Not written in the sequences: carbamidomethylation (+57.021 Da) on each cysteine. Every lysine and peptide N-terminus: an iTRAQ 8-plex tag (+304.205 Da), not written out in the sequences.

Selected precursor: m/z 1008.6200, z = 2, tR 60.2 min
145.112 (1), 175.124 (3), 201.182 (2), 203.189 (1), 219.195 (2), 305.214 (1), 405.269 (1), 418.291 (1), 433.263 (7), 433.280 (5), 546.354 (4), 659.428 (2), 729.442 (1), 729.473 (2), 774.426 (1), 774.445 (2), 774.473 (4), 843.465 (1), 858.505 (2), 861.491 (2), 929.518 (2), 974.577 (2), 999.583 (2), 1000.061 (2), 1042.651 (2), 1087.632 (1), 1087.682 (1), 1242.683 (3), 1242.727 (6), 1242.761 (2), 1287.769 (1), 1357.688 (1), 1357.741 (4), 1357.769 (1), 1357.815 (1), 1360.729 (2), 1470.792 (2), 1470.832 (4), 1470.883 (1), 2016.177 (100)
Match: QLLDSLLAESGALLLR
P(correct): 99%
PTMs: only the fixed ones; Monoisotopic mass: 2015.1933 Da; Precursor error: +15.9 ppm; Explained intensity: 25%; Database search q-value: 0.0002; Neutral mass: 2015.225 Da
Peak annotations:
145.112 1 ?
175.124 3 ?
201.182 2 ?
203.189 1 ?
219.195 2 ?
305.214 1 intact tag
405.269 1 a1
418.291 1 ?
433.263 7 b1
433.280 5 ?
546.354 4 b2
659.428 2 b3
729.442 1 ?
729.473 2 y7
774.426 1 ?
774.445 2 ?
774.473 4 b4
843.465 1 ?
858.505 2 y8
861.491 2 b5
929.518 2 ?
974.577 2 b6
999.583 2 precursor-H2O^2
1000.061 2 ?
1042.651 2 ?
1087.632 1 ?
1087.682 1 b7
1242.683 3 ?
1242.727 6 y12
1242.761 2 ?
1287.769 1 b9
1357.688 1 ?
1357.741 4 b10-NH3
1357.769 1 y13
1357.815 1 ?
1360.729 2 ?
1470.792 2 ?
1470.832 4 y14
1470.883 1 ?
2016.177 100 ?

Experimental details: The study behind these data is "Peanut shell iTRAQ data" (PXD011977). Material from Arachis hypogaea was analysed. Sample details: run type: fraction series; material: shell; extract: high-pH reversed-phase peptide fraction; itraq channels: mixed treatment conditions. Proteins were digested with trypsin. Which instrument? TripleTOF 5600.